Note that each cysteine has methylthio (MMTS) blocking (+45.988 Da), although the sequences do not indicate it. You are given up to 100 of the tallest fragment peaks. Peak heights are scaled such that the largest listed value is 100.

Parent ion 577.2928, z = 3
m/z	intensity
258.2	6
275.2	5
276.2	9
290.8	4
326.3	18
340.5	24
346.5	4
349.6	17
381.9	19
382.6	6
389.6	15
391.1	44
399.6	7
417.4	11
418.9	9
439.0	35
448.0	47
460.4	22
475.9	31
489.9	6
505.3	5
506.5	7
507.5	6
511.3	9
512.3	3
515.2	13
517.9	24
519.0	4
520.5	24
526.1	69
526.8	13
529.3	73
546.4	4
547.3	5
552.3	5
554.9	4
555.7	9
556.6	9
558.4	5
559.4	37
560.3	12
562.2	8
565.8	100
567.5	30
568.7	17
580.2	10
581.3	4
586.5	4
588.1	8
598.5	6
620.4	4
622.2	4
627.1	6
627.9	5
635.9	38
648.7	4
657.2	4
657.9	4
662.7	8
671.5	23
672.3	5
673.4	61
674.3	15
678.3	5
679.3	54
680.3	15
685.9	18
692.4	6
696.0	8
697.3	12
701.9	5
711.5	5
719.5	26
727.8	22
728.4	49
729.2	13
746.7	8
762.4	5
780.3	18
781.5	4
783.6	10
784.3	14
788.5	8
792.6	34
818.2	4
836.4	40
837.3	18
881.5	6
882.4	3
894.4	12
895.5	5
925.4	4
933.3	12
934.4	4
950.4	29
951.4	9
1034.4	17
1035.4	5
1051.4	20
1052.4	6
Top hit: HHAAYVTNYNVALEK (confidence 99%)
Theoretical neutral mass: 1728.8584 Da
Explained intensity: 52%
Bonds covered: 11 of 14
Neutral mass: 1728.857 Da
Residues whose order the peaks leave open: A3-Y5
Fragment assignments:
529.3: b(9)^2+
526.1: y(9)^2+
673.4: y(6)
679.3: b(6)
728.4: y(13)^2+
448.0: b(8)^2+ or b(12)^3+
391.1: b(7)^2+ or b(10)^3+
836.4: y(7)
635.9: b(11)^2+
559.4: y(5)
792.6: b(14)^2+
475.9: y(8)^2+
950.4: y(8)
671.5: b(12)^2+
727.8: b(13)^2+
1051.4: y(9)
780.3: b(7)
837.3: y(7) iso1
680.3: b(6) iso1
674.3: y(6) iso1
560.3: y(5) iso1
894.4: b(8)
580.2: b(5)
951.4: y(8) iso1
276.2: y(2)
418.9: y(7)^2+
562.2: b(5)-18
1052.4: y(9) iso1
895.5: b(8) iso1
275.2: b(2)
781.5: b(7) iso1
581.3: b(5) iso1

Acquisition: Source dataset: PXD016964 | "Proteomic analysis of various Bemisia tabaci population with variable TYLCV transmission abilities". Organism(s): Bemisia tabaci. Recorded for this sample: material: whole adult insects; medium: cotton seedlings. The proteins were cleaved with trypsin. The mass spectrometer used for acquisition was LTQ Orbitrap Velos. MS2 resolution: low (0.5 m/z tolerance).